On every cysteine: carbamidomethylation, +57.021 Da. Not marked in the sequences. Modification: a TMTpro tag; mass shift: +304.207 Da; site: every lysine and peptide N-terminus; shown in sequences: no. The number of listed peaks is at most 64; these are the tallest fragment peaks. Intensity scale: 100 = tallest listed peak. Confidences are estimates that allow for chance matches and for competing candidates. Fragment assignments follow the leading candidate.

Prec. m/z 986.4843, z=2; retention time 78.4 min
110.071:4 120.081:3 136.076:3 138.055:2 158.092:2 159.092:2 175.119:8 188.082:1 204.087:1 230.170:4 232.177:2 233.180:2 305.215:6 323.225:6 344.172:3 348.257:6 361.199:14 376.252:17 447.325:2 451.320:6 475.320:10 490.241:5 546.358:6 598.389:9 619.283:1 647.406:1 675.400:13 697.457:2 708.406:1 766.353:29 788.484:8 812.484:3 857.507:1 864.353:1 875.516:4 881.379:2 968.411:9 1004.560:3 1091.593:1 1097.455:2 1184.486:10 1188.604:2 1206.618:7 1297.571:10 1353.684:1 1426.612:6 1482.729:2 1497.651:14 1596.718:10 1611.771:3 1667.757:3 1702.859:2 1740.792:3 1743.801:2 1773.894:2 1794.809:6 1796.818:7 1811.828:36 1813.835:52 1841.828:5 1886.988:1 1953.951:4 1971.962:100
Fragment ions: 120.08 [imm(F)], 158.09 [y1-NH3], 159.09 [imm(W)], 175.12 [y1], 305.22 [tag ion], 344.17 [y2-NH3], 348.26 [a1], 361.20 [y2], 376.25 [b1], 447.33 [a2], 475.32 [b2], 490.24 [y3], 546.36 [b3], 619.28 [y4], 647.41 [a4], 675.40 [b4], 766.35 [y5], 788.48 [b5], 857.51 [b6-H2O], 864.35 [y6-NH3], 875.52 [b6], 881.38 [y6], 968.41 [y7], 1004.56 [b7], 1091.59 [b8], 1097.46 [y8], 1184.49 [y9], 1188.60 [b9-H2O], 1206.62 [b9], 1297.57 [y10], 1353.68 [b10], 1426.61 [y11], 1482.73 [b11], 1497.65 [y12], 1596.72 [y13], 1611.77 [b12], 1971.96 [p]
Match: AVAEISESDFEEWR
Conf.: 99%
Calculated monoisotopic mass: 1970.9546 Da
Error: -0.3 ppm
Explained intensity: 66%
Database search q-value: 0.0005
Source protein: Phospholipid-transporting ATPase (Atp8a1, A6JDA0)
Location: 595-608
Order taken from the database: none

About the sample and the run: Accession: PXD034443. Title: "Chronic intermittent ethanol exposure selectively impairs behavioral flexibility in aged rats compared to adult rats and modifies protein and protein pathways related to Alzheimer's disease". This sample is of Rattus norvegicus origin. Sample conditions: material: hippocampus; time: aged (70 weeks old at start); tmt mix: ethanol gavage and water gavage rats; fraction: 10. Digestion protease: trypsin. Run on Q Exactive HF.